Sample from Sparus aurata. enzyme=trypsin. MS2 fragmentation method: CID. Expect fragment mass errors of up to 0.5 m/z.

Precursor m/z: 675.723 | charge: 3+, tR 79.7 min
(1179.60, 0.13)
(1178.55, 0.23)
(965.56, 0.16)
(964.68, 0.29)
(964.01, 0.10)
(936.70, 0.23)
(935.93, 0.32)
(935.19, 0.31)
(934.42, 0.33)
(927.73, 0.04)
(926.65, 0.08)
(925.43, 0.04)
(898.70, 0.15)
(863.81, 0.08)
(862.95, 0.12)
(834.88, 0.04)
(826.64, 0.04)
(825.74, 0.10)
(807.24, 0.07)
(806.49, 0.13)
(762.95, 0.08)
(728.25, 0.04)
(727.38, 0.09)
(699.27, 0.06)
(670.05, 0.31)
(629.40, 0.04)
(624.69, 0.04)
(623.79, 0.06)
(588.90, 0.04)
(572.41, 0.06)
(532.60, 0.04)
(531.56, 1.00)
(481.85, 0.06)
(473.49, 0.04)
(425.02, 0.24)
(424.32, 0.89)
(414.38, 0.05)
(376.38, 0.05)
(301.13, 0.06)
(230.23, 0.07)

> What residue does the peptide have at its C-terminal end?
K = lysine.

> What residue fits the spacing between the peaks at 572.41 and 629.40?
Observed difference: 56.99. Matching residue: glycine (G). Residue mass: 57.02.

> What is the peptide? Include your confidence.
(+229.16)-ALSAGGYDVDK(+229.16)NK(+229.16)
P(correct): 0.99

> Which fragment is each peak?
301.13: b1, 376.38: y1, 414.38: b2, 424.32: y3(2+), 481.85: y4(2+), 531.56: y5(2+), 572.41: b4, 588.90: y6(2+), 629.40: b5, 670.05: parent-H2O(3+), 699.27: y8(2+), 727.38: y9(2+), 762.95: y10(2+), 806.49: y11(2+), 825.74: b12(2+), 862.95: y12(2+), 964.68: b8, 965.56: b8 isotope, 1178.55: b10, 1179.60: b10 isotope

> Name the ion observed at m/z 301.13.
The peak at m/z 301.13 belongs to b1, i.e. the first residue (A), charge 1+.

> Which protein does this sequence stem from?
Histone H1 (A0A671TIL1), residues 55 to 67; the same sequence is also encoded elsewhere (other genes: 4).

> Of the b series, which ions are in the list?
b1, b2, b4, b5, b8, b10 and b12.